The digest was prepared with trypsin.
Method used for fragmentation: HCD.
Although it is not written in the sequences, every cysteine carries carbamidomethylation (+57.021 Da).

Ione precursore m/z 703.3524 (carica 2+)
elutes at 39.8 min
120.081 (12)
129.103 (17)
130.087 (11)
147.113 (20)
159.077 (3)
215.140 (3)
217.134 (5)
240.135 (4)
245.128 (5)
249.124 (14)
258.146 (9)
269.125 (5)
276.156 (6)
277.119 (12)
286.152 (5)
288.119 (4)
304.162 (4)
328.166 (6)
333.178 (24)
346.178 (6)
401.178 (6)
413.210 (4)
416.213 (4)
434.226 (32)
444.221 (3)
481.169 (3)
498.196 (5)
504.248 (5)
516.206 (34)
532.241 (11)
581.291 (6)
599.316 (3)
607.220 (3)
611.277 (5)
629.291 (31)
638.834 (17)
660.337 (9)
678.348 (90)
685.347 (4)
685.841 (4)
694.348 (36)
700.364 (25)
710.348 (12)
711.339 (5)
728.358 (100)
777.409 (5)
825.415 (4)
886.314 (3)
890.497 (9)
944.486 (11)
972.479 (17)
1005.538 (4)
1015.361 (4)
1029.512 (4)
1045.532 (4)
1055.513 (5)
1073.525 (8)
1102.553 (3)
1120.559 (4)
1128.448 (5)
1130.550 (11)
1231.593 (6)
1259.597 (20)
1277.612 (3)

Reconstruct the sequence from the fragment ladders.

The neutral mass calculated from the precursor m/z 703.3524 and charge 2+ is 1404.690 Da.

y fragments, read from the C-terminus, starting with one water and one proton (19.018):
y1 147.113: +128.095 = K
y2 276.156: +129.043 = E
y3 333.178: +57.022 = G
y4 434.226: +101.048 = T
y5 581.291: +147.065 = F
y6 678.348: +97.057 = P
y7 777.409: +99.061 = V
y8 890.497: +113.088 = L/I
y9 1005.538: +115.041 = D
y10 1120.559: +115.021 = D
MH+ exceeds the last y ion by 285.14, corresponding to a gap consistent with E + R, or V + W

b series, read from the N-terminus, beginning at a proton (1.007):
b2 286.152: +285.145 = a gap consistent with E + R, or V + W
b3 401.178: +115.026 = D
b4 516.206: +115.028 = D
b5 629.291: +113.085 = L/I
b6 728.358: +99.067 = V
b7 825.415: +97.057 = P
b8 972.479: +147.064 = F
b9 1073.525: +101.046 = T
b10 1130.550: +57.025 = G
b11 1259.597: +129.047 = E
Beyond the last b ion, up to the whole peptide (MH+, less water): 128.09 = K

Putting the steps together: <gap 285.145>DDLVPFTGEK. This is not a full sequence. Each L may be isoleucine.

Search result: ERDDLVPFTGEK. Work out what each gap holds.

The gap of 285.145 is ER, calculated 285.144.
The whole peptide comes to 1404.689 Da, against 1404.690 measured.

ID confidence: almost certain
Fragment annotation: 147.113 -> y1 +K, 276.156 -> y2 +E, 333.178 -> y3 +G, 434.226 -> y4 +T, 581.291 -> y5 +F, 678.348 -> y6 +P, 777.409 -> y7 +V, 890.497 -> y8 +L, 1005.538 -> y9 +D, 1120.559 -> y10 +D, 638.834 -> y11^2+ +R, 286.152 -> b2 +ER, 401.178 -> b3 +D, 516.206 -> b4 +D, 629.291 -> b5 +L, 728.358 -> b6 +V, 825.415 -> b7 +P, 413.210 -> b7^2+, 972.479 -> b8 +F, 1073.525 -> b9 +T, 1130.550 -> b10 +G, 1259.597 -> b11 +E, 129.103 -> y1-H2O, 130.087 -> y1-NH3, 258.146 -> y2-H2O, 416.213 -> y4-H2O, 660.337 -> y6-H2O, 1102.553 -> y10-H2O, 269.125 -> b2-NH3, 498.196 -> b4-H2O, 611.277 -> b5-H2O, 710.348 -> b6-H2O, 711.339 -> b6-NH3, 1055.513 -> b9-H2O, 700.364 -> a6, 944.486 -> a8, 1045.532 -> a9, 1231.593 -> a11, 694.348 -> precursor-H2O^2+, 159.077 -> internal TG, 217.134 -> internal PF-CO, 245.128 -> internal PF, 249.124 -> internal FT, 288.119 -> internal TGE, 328.166 -> internal PFT-H2O, 346.178 -> internal PFT, 532.241 -> internal PFTGE, 120.081 -> imm(F)